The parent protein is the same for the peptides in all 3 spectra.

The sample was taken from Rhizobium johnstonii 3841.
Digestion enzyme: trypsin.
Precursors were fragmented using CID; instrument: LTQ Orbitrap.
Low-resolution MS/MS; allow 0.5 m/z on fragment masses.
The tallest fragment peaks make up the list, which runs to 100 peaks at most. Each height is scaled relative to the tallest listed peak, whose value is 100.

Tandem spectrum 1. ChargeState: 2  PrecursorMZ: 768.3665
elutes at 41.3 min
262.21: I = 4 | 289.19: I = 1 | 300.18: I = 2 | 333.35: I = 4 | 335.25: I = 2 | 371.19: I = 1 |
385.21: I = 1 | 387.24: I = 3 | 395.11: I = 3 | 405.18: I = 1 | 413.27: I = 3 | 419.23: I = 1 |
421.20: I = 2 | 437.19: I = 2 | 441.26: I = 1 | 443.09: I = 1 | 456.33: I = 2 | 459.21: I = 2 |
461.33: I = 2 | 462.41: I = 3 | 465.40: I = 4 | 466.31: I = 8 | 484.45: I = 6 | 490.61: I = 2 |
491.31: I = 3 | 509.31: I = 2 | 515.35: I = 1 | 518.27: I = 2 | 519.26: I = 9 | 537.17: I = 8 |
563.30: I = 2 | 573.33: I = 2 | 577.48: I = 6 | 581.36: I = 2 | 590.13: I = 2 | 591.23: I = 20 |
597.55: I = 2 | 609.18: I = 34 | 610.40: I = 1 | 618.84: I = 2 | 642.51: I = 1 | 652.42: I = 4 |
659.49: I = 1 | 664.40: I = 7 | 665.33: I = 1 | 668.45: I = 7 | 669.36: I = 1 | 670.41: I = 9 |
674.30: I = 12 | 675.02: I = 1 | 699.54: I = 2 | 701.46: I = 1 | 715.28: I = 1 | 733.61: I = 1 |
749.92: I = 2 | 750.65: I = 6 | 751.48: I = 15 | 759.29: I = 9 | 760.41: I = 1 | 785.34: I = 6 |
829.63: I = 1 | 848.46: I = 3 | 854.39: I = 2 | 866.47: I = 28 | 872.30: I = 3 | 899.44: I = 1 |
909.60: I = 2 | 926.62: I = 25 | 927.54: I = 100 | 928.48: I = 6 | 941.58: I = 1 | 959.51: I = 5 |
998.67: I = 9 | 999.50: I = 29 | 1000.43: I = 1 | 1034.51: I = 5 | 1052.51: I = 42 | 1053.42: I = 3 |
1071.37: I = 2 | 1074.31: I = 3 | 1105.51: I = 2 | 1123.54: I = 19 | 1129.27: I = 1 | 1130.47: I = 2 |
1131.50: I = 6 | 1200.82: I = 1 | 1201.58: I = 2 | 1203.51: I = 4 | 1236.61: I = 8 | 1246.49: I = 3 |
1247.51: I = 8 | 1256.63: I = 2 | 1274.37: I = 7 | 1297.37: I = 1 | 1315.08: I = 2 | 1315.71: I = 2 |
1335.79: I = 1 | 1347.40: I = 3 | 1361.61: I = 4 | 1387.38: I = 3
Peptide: SIVLAWDSSDEASR
Probability correct: 99%
Alternative assignments: none in contention
Peak labels: y2 at 262.21, y3 at 333.35, b4 at 413.27, y4 at 462.41, b5-18 at 466.31, b5 at 484.45, y5 at 577.48, b6-18 at 652.42, y6 at 664.40, y6 iso1 at 665.33, y12^2+ at 668.45, b6 at 670.41, y7 at 751.48, precursor-18^2+ at 759.29, b7 at 785.34, y8-18 at 848.46, y8 at 866.47, b9 at 959.51, y9-18 at 1034.51, y9 at 1052.51, y9 iso1 at 1053.42, y10 at 1123.54, b11 at 1203.51, y11 at 1236.61, b13 at 1361.61

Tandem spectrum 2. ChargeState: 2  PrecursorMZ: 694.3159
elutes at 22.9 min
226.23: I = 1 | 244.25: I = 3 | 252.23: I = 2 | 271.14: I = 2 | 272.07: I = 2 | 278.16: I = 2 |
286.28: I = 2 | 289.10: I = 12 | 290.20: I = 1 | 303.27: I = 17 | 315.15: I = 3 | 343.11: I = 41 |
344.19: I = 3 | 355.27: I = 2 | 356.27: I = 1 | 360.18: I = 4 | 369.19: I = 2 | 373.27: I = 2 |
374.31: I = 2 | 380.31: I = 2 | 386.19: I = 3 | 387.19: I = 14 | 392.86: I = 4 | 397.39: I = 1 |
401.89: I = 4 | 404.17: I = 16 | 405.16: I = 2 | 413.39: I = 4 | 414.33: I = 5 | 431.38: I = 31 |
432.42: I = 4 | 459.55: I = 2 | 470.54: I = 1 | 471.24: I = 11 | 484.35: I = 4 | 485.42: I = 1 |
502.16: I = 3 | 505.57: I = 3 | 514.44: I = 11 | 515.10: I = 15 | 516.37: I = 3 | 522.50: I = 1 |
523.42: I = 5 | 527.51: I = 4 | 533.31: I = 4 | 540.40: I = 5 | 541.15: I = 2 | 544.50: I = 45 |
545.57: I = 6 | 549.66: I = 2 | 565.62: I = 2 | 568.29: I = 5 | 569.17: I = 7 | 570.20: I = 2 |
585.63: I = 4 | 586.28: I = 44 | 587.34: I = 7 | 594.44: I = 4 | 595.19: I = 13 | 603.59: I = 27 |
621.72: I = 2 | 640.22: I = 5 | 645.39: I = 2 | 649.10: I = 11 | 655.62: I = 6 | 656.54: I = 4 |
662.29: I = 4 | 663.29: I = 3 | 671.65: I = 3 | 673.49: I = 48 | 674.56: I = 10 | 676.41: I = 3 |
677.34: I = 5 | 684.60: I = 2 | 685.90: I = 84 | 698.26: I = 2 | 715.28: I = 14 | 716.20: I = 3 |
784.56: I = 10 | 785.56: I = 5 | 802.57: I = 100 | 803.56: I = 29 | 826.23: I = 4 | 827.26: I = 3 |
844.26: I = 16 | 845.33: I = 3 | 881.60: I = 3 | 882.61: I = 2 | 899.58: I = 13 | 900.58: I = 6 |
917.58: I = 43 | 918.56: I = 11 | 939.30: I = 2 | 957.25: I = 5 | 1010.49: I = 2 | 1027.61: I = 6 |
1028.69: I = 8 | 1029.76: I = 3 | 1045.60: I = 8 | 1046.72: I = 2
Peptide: (-17.03)-QAC(+57.02)QDEELQKR
Probability correct: 99%
Alternative assignments: none in contention
Peak labels: y2 at 303.27, a3 at 315.15, b3 at 343.11, y3-18 at 413.39, y3-17 at 414.33, y3 at 431.38, y3 iso1 at 432.42, b4 at 471.24, y8-18^2+ at 514.44, y4 at 544.50, y4 iso1 at 545.57, b5-18 at 568.29, b5-17 at 569.17, b5-17 iso1 at 570.20, b5 at 586.28, b5 iso1 at 587.34, y9^2+ at 603.59, y5 at 673.49, y5 iso1 at 674.56, b6 at 715.28, b6 iso1 at 716.20, y6-18 at 784.56, y6 at 802.57, y6 iso1 at 803.56, b7 at 844.26, b7 iso1 at 845.33, y7-18 at 899.58, y7 at 917.58, y7 iso1 at 918.56, y8-18 at 1027.61, y8 at 1045.60, y8 iso1 at 1046.72

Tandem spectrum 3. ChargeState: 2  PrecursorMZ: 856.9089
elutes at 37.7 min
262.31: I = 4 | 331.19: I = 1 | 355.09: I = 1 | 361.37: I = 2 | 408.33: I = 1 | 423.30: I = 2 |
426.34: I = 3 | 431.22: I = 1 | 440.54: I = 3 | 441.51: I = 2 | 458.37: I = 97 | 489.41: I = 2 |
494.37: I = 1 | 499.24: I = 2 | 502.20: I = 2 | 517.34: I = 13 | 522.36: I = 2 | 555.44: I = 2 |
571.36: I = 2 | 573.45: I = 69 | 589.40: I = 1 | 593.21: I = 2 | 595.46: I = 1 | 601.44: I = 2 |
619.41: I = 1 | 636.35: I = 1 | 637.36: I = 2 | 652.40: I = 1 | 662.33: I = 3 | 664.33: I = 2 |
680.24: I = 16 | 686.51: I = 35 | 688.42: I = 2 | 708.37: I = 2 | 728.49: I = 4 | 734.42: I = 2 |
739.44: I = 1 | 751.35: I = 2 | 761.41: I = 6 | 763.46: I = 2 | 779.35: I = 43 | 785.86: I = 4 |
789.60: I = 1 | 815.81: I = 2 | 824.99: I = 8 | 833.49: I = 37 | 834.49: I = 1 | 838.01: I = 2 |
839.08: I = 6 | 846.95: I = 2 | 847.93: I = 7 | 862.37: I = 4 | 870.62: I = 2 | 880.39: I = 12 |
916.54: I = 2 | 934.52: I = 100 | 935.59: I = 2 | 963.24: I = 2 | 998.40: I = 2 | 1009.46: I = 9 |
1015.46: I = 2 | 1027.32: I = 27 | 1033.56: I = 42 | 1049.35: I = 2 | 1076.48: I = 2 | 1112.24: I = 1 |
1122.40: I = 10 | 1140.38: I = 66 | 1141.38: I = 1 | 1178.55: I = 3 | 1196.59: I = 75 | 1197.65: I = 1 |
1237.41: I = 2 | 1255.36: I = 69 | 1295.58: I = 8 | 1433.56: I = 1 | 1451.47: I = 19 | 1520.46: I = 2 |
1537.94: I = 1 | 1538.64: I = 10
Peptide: AADC(+57.02)VYVTM(+15.99)IDPVSR
Probability correct: 99%
Alternative assignments: none in contention
Peak labels: y2 at 262.31, y4 at 458.37, a5 at 489.41, b5 or y9^2+ at 517.34, y5 at 573.45, b6-18 at 662.33, b6 at 680.24, y6 at 686.51, y12^2+ at 728.49, b7-18 at 761.41, b7 at 779.35, y13^2+ at 785.86, y7 at 833.49, y7 iso1 at 834.49, precursor-18^2+ at 847.93, b8-18 at 862.37, b8 at 880.39, y8 at 934.52, y8 iso1 at 935.59, b9-18 at 1009.46, b9 at 1027.32, y9 at 1033.56, b10-18 at 1122.40, b10 at 1140.38, b10 iso1 at 1141.38, y10-18 at 1178.55, y10 at 1196.59, y10 iso1 at 1197.65, b11-18 at 1237.41, b11 at 1255.36, y11 at 1295.58, b13 at 1451.47, b14 at 1538.64

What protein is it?
Universal stress related protein (RL1868, Q1MI48).

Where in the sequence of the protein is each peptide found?
QACQDEELQKR (116-126), SIVLAWDSSDEASR (154-167), AADCVYVTMIDPVSR (178-192).

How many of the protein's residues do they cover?
They cover 40 of 277 residues (14%).